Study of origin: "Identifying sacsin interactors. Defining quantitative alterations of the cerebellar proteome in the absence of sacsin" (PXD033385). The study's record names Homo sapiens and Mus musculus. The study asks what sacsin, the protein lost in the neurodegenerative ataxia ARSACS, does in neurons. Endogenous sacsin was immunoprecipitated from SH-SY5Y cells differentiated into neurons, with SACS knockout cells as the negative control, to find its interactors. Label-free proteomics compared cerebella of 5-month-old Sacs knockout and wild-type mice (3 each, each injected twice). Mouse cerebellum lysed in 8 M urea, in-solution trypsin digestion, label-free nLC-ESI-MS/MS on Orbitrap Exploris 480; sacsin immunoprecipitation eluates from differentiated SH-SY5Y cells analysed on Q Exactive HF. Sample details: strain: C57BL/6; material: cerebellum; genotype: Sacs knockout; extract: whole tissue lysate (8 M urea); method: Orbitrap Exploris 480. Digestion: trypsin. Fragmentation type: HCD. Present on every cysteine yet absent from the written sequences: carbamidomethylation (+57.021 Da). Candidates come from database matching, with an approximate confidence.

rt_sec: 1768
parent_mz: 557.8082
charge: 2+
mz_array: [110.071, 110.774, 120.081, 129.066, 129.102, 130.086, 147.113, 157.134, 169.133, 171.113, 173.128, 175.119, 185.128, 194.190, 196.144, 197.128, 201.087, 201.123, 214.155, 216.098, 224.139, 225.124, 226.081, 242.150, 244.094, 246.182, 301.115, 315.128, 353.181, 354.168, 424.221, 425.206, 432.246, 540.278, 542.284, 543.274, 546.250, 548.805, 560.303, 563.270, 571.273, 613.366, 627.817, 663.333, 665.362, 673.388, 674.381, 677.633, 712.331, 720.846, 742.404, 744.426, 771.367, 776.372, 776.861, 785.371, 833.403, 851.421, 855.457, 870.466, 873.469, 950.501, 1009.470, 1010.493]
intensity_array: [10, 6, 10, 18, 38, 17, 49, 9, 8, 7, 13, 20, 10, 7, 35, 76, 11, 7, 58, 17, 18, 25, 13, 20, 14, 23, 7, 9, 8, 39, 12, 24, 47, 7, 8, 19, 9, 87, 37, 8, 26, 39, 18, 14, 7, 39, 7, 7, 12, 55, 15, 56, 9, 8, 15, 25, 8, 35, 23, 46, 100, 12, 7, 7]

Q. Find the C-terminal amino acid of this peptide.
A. Lysine [K].

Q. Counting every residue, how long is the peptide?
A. Residue count: 10.

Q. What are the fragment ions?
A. 129.102 (y1-H2O), 130.086 (y1-NH3), 147.113 (y1), 157.134 (AL-CO internal), 185.128 (AL internal), 201.087 (EA internal), 214.155 (a2), 224.139 (b2-H2O), 225.124 (b2-NH3), 242.150 (b2), 246.182 (y2), 315.128 (QGE internal), 353.181 (b3-H2O), 354.168 (b3-NH3), 424.221 (b4-H2O), 425.206 (b4-NH3), 432.246 (y4), 543.274 (y5-NH3), 548.805 (prec-H2O++), 560.303 (y5), 665.362 (b6-H2O), 673.388 (y6), 744.426 (y7), 851.421 (b8-H2O), 855.457 (y8-H2O), 873.469 (y8), 950.501 (b9-H2O)

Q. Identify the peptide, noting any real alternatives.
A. QIEALQGEVK
Confidence in the match: 0.99